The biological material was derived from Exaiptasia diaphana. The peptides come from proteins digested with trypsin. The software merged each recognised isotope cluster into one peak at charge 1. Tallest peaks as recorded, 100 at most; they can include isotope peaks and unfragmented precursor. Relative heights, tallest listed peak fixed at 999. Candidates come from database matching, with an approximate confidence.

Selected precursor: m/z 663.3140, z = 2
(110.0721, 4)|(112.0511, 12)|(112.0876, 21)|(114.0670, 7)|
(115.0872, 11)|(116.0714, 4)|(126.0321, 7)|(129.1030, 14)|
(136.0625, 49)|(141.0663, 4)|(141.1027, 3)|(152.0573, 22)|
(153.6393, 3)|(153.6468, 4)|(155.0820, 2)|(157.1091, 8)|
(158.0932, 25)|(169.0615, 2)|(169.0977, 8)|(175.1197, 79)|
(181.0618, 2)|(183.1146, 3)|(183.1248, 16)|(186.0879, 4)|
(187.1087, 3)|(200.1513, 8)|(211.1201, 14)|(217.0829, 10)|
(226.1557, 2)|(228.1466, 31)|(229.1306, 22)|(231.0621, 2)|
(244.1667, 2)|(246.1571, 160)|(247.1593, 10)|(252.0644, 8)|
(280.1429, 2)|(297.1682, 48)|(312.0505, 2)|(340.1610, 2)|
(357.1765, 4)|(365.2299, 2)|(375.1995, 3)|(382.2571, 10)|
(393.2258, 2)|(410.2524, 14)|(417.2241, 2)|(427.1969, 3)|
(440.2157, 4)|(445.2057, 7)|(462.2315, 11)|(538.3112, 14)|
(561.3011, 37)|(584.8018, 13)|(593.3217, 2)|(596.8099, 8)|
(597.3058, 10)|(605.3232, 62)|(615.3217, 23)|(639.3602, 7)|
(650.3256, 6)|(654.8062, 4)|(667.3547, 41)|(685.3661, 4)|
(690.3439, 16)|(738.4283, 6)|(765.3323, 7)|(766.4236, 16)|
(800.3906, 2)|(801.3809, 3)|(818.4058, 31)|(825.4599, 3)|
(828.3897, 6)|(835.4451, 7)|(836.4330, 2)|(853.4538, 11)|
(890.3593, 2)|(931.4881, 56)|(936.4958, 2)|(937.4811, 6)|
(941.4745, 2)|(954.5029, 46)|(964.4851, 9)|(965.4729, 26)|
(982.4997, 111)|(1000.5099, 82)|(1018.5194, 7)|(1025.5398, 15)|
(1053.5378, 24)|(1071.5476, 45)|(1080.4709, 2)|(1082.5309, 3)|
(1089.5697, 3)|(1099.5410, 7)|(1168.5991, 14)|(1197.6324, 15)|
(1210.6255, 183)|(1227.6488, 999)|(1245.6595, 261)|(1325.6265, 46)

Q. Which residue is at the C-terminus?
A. R, arginine.

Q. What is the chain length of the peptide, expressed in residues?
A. The peptide has 11 residues.

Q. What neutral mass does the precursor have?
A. The m/z less the proton mass (1.00728), all multiplied by 2, is 1324.613 Da.

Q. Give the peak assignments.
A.
  175.1197 y1
  246.1571 y2
  375.1995 y3
  462.2315 y4
  561.3011 y5
  690.3439 y6
  818.4058 y7
  931.4881 y8
  228.1466 b2
  765.3323 b6
  1080.4709 b9
  157.1091 y1-H2O
  158.0932 y1-NH3
  229.1306 y2-NH3
  445.2057 y4-NH3
  800.3906 y7-H2O
  801.3809 y7-NH3
  1000.5099 y9-H3PO4
  1071.5476 y10-H3PO4
  211.1201 b2-NH3
  297.1682 b3-H3PO4
  410.2524 b4-H3PO4
  538.3112 b5-H3PO4
  667.3547 b6-H3PO4
  766.4236 b7-H3PO4
  853.4538 b8-H3PO4
  982.4997 b9-H3PO4
  1053.5378 b10-H3PO4
  200.1513 a2
  654.8062 precursor-NH3²⁺
  1325.6265 precursor
  357.1765 int QEV
  112.0876 immonium R-NH3
  247.1593 y2 13C

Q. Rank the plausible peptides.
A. RAS(ph)IQEVSEAR (confident)

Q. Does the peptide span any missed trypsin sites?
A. The enzyme failed to cut after R1, giving a count of 1.